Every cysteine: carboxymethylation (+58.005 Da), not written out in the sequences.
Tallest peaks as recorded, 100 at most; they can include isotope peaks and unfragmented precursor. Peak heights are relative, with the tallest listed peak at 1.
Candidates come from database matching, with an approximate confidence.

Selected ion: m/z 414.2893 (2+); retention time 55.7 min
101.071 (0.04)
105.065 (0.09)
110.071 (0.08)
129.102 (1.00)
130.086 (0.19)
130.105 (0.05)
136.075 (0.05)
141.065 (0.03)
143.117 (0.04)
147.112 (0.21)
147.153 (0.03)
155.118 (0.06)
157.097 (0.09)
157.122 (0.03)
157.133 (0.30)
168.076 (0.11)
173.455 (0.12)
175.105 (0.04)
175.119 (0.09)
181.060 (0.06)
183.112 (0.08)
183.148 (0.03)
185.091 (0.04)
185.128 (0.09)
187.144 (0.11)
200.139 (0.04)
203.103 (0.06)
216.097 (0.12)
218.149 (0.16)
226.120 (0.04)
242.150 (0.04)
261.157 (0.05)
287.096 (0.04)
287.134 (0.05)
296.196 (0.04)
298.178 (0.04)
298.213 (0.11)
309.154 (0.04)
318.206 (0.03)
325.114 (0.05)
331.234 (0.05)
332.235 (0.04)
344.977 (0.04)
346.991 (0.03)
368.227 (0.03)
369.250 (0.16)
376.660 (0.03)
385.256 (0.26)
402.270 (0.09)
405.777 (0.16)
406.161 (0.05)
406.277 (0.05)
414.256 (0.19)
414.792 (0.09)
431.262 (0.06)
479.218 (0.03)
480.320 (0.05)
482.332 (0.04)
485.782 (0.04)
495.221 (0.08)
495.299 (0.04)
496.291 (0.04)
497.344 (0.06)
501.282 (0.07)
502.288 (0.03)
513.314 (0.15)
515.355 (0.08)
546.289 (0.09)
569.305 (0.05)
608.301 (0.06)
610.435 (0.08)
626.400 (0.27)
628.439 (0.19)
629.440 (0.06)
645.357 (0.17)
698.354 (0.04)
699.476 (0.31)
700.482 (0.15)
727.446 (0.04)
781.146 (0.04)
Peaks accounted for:
y1 147.112
y2 218.149
y3 331.234
y4 402.270
y5 515.355
y6 628.439
y7 699.476
b2 200.139
b5 497.344
y1-18 129.102
y1-17 130.086
b2-17 183.112
b3-17 296.196
b5-17 480.320
precursor-17^2 405.777
internal ALL 298.213
internal ALLA 369.250
y1-18 13C 130.105
precursor-17^2 13C 406.277
y6 13C 629.440
y7 13C 700.482
Candidate: KALLALAK (99%)
Molecular formula: C39H74N10O9 | Theoretical neutral mass: 826.5640 Da | Bond coverage: 7 of 7 | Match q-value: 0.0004 | Protein's organism: Mus musculus | Precursor neutral mass: 826.564 Da | Stretches of unproven order: none

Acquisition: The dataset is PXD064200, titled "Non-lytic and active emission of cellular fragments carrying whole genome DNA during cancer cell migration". Species: Mus musculus. The proteins were cleaved with trypsin. Instrument for these spectra: Orbitrap Fusion.